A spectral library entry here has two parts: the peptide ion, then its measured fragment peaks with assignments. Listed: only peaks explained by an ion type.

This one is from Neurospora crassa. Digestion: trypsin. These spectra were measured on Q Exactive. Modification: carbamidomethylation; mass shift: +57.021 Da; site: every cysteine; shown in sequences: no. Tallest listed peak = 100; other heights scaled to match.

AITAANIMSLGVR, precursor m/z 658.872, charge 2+
1) {143.12, 9.5%} internal LG-CO
2) {145.10, 19.5%} internal TA-CO
3) {157.13, 100.0%} a2+
4) {158.09, 9.0%} y1-NH3+
5) {171.11, 6.6%} internal LG
6) {173.09, 28.8%} internal TA
7) {175.12, 32.0%} y1+
8) {185.13, 50.8%} b2+
9) {186.09, 8.8%} internal AN
10) {197.13, 5.5%} internal IT-H2O
11) {200.14, 6.7%} internal NI-CO
12) {215.14, 5.1%} internal IT
13) {226.12, 4.7%} internal TAA-H2O
14) {228.13, 6.5%} internal NI
15) {244.13, 18.1%} internal TAA
16) {257.12, 5.4%} internal AAN
17) {268.17, 37.5%} b3-H2O+
18) {286.18, 19.4%} b3+
19) {299.17, 7.2%} internal ANI
20) {314.18, 7.7%} y3-NH3+
21) {331.21, 18.4%} y3+
22) {339.20, 19.6%} b4-H2O+
23) {357.21, 8.4%} b4+
24) {358.17, 6.4%} internal TAAN
25) {410.24, 3.9%} b5-H2O+
26) {428.25, 2.8%} b5+
27) {444.30, 13.4%} y4+
28) {531.33, 33.2%} y5+
29) {645.34, 2.7%} y6-NH3+
30) {662.37, 78.0%} y6+
31) {775.45, 34.2%} y7+
32) {872.46, 5.7%} y8-NH3+
33) {889.49, 55.8%} y8+
34) {960.53, 53.6%} y9+
35) {1031.57, 34.4%} y10+
36) {1132.62, 41.1%} y11+
Posterior probability: 99%

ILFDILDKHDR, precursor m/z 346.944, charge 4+
1) {110.07, 12.2%} imm H
2) {120.08, 100.0%} imm F
3) {175.12, 44.5%} y1+
4) {199.18, 40.1%} a2+
5) {214.11, 8.0%} y3++
6) {227.18, 17.5%} b2+
7) {269.64, 5.1%} y4-NH3++
8) {278.15, 11.6%} y4++
9) {290.15, 13.7%} y2+
10) {335.67, 13.4%} y5++
11) {376.19, 11.6%} internal LFD
12) {392.21, 21.9%} y6++
13) {410.18, 5.9%} y3-NH3+
14) {427.21, 42.7%} y3+
15) {448.75, 7.6%} y7++
16) {489.27, 5.4%} b4+
17) {506.27, 19.4%} y8++
18) {555.30, 31.4%} y4+
19) {579.80, 4.8%} y9++
20) {670.33, 31.5%} y5+
21) {783.41, 19.7%} y6+
Posterior probability: 99%